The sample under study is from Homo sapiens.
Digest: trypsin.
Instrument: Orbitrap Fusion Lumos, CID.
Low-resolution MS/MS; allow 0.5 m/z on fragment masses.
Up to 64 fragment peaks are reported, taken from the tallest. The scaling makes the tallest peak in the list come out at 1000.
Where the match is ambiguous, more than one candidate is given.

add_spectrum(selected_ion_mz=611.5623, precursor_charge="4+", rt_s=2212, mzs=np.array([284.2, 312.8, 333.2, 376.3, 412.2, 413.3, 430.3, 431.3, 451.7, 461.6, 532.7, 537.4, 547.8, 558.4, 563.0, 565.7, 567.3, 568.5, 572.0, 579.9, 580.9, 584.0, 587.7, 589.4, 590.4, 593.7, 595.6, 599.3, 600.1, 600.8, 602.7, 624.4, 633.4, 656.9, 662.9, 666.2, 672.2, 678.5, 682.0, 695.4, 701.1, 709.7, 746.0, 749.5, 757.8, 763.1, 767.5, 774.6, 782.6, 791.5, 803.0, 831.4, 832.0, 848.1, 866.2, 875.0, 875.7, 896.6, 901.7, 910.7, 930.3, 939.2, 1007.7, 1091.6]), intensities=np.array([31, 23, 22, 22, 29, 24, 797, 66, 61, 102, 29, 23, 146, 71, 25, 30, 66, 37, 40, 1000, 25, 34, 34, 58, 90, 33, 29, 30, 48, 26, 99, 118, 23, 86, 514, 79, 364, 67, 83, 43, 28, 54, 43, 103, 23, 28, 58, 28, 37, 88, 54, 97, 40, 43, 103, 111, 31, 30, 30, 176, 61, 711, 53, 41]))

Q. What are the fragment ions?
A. 430.3 -> y4, 939.2 -> b17²⁺, 672.2 -> b18³⁺, 910.7 -> b16²⁺, 624.4 -> y6, 866.2 -> b15-H2O²⁺, 749.5 -> b5, 831.4 -> b14²⁺, 791.5 -> y16²⁺, 682.0 -> b10²⁺, 678.5 -> b4, 431.3 -> y4 isotope, 567.3 -> y5, 803.0 -> b13²⁺, 1007.7 -> b18²⁺, 848.1 -> y17²⁺, 746.0 -> b11²⁺, 695.4 -> y7, 896.6 -> y10, 774.6 -> b12²⁺, 333.2 -> y3

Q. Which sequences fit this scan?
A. (tmt)-IYTAALNDRDQGGGSAGHPASR (very high)